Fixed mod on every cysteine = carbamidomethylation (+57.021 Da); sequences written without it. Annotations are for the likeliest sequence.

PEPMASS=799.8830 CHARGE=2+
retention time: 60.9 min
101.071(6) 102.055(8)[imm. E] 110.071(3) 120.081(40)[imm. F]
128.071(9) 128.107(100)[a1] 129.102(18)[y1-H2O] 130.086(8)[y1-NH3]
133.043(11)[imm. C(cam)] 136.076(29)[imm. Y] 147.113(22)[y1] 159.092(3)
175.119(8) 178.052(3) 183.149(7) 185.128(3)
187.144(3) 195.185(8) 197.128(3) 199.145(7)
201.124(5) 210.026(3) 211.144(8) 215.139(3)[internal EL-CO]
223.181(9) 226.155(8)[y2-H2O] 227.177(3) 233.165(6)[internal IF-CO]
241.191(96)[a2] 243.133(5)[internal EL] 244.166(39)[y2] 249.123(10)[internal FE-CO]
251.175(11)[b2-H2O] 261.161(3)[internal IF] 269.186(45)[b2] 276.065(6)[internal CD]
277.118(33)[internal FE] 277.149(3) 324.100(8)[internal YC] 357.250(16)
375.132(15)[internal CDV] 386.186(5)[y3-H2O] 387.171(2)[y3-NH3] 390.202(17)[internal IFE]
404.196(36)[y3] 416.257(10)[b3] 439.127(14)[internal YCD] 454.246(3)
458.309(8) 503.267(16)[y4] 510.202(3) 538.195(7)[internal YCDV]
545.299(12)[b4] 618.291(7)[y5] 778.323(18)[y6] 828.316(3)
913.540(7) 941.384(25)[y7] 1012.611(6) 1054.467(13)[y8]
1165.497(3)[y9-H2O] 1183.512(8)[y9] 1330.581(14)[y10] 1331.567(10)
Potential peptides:
1. (+42.01)-LIFELYCDVCPK, probability 99%
Modifications: acetylation on the N-terminus; Matched intensity: 83%; Bonds covered: 10 of 11; Protein match: Probable inactive peptidyl-prolyl cis-trans isomerase-like 6 (PPIL6, Q8IXY8); Observed mass: 1597.751 Da; Residues whose order the peaks leave open: L1-I2

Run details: This sample is of Homo sapiens origin. Experimental condition: material: ejaculated spermatozoa. Proteolysis: trypsin. Which fragmentation method? HCD.